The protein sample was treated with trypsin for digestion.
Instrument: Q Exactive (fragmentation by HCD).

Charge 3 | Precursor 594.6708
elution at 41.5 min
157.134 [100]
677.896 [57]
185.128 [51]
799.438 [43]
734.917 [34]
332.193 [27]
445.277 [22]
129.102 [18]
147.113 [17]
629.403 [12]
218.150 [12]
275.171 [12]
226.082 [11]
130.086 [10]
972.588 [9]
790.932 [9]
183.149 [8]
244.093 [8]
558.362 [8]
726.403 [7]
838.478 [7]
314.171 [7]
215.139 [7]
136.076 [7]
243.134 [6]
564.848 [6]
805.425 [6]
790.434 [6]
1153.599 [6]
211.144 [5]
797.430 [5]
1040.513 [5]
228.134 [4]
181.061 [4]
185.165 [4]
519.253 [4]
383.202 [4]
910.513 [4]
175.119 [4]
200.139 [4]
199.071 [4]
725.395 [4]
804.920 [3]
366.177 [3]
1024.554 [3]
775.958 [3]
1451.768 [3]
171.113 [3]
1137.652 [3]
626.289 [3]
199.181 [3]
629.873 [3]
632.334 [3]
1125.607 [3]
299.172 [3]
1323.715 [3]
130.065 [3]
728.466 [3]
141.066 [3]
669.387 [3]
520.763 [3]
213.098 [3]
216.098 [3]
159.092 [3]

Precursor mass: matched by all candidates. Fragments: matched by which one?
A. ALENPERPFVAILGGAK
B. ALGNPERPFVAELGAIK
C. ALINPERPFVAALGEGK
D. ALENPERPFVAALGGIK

Option A.

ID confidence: near certain, 99%
Annotation: 157.13 -> a2, 677.90 -> y13++, 185.13 -> b2, 799.44 -> y15++, 734.92 -> y14++, 332.19 -> y4, 445.28 -> y5, 129.10 -> y1-H2O, 147.11 -> y1, 629.40 -> y7, 218.15 -> y2, 275.17 -> y3, 226.08 -> internal EN-H2O, 130.09 -> y1-NH3, 972.59 -> y10, 790.93 -> y15-NH3++, 244.09 -> internal EN, 558.36 -> y6, 726.40 -> y14-NH3++, 314.17 -> b3, 215.14 -> internal LE-CO, 243.13 -> internal LE, 564.85 -> y11++, 790.43 -> y15-H2O++, 1153.60 -> b10, 228.13 -> internal LGG, 519.25 -> b9-NH3++, 383.20 -> internal PER, 200.14 -> y2-H2O, 171.11 -> internal VA, 1125.61 -> a10, 299.17 -> internal LGGA, 728.47 -> y8, 669.39 -> y13-NH3++, 216.10 -> internal EN-CO